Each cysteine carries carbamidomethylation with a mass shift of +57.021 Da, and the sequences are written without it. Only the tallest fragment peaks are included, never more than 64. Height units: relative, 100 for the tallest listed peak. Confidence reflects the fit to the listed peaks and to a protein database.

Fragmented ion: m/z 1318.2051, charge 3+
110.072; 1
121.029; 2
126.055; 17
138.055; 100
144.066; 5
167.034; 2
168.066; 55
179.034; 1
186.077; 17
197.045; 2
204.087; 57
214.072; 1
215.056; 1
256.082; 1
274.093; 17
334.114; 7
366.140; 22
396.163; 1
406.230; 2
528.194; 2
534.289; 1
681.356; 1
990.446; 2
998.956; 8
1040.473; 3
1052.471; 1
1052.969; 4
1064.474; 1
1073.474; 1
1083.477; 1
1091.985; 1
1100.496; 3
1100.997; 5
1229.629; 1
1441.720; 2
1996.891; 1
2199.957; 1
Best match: NGSHCPDKFCLFQSATK carrying about 1956 Da of N-glycan of unsettled composition
Posterior probability: 0.90
Interpreted peaks: {"y4": 406.230, "y5": 534.289, "y6": 681.356, "y10": 1229.629, "y12": 1441.720, "b4": 396.163, "HexNAc fragment": 138.055, "HexNAc fragment": 144.066, "HexNAc-2H2O": 168.066, "HexNAc-H2O": 186.077, "HexNAc": 204.087, "HexHexNAc": 366.140, "Hex2HexNAc": 528.194, "Y0++": 998.956, "Y1++": 1100.496, "Y0": 1996.891, "imm. H": 110.072, "Y1++ isotope": 1100.997}

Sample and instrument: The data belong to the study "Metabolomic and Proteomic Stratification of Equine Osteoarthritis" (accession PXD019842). The sample derives from Equus caballus. Sample conditions: material: synovial fluid; extract: native (no depletion). The sample was digested using trypsin. Tandem mass spectra were obtained on Q Exactive.